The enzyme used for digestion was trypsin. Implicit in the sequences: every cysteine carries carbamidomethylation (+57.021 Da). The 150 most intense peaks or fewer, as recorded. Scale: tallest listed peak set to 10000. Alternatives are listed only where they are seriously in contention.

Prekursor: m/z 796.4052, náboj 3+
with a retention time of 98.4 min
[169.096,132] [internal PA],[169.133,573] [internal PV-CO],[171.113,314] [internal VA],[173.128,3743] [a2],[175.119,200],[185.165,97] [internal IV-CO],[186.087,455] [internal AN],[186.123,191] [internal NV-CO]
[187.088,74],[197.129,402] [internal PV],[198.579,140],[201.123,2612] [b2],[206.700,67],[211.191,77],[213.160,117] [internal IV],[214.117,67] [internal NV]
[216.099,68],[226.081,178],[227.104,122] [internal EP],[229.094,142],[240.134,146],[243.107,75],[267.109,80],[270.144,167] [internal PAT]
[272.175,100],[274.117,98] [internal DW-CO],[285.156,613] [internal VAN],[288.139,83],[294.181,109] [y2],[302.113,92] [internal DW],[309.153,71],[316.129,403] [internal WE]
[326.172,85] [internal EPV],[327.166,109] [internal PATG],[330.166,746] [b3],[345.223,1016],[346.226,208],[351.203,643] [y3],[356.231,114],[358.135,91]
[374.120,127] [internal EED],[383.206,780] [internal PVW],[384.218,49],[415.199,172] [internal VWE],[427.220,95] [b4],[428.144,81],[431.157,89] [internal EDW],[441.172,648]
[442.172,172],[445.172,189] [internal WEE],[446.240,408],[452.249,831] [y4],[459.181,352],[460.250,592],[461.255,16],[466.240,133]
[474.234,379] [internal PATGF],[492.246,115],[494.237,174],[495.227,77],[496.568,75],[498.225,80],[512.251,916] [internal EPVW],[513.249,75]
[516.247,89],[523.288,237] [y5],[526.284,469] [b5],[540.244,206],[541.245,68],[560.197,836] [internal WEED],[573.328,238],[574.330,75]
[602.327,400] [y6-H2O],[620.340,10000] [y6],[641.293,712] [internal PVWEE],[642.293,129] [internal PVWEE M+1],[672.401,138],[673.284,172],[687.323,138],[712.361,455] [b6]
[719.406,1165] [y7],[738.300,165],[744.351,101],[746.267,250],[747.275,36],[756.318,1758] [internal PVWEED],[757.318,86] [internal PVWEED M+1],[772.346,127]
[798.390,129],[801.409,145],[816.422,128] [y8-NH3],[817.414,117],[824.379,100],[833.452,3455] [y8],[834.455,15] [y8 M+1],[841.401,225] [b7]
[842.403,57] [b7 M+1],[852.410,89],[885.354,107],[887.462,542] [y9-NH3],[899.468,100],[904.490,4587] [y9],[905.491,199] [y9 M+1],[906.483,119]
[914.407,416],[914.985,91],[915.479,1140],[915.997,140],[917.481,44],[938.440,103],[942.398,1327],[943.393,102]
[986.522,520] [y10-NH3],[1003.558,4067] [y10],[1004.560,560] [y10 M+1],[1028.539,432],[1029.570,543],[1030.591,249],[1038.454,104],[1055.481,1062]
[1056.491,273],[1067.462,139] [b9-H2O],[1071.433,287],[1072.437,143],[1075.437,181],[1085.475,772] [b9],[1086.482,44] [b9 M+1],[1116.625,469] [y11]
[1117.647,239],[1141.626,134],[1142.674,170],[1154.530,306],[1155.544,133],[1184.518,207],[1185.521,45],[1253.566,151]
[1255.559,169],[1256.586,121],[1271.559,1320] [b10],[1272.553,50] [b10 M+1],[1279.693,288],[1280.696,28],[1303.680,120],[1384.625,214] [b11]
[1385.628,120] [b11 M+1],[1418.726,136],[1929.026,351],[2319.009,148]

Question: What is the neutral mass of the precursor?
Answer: 2386.194 Da, calculated as (m/z − 1.00728) × 3.

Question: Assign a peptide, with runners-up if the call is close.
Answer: SLEPVWEEDWIVANVPATGFK (0.99)